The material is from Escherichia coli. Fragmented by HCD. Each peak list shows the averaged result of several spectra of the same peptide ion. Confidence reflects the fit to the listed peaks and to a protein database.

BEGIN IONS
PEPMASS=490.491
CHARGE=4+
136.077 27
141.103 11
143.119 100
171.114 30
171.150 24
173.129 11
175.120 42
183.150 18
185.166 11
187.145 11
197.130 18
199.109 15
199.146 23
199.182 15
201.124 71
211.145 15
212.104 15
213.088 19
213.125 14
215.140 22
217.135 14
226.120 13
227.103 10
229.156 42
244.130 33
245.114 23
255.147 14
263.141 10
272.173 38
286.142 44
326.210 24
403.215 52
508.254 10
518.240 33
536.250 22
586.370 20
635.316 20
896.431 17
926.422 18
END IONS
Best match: GIDIPDVSHVFNFDMPR
Confidence: strong
Alternative assignments: none close
Modifications: none | Chemical formula: C88H131N23O26S | Calculated monoisotopic mass: 1957.9356 Da | Explained intensity: 44% | Protein match: ATP-dependent RNA helicase SrmB (srmB, P21507) | Residues: 311-327 | Species: Escherichia coli
Peak assignments: {"143.119": "a2", "171.114": "b2", "175.120": "y1", "255.147": "y2-NH3", "272.173": "y2", "286.142": "b3", "403.215": "y3", "508.254": "int VFNF", "518.240": "y4", "536.250": "int PDVSH", "635.316": "int PDVSHV", "926.422": "y7"}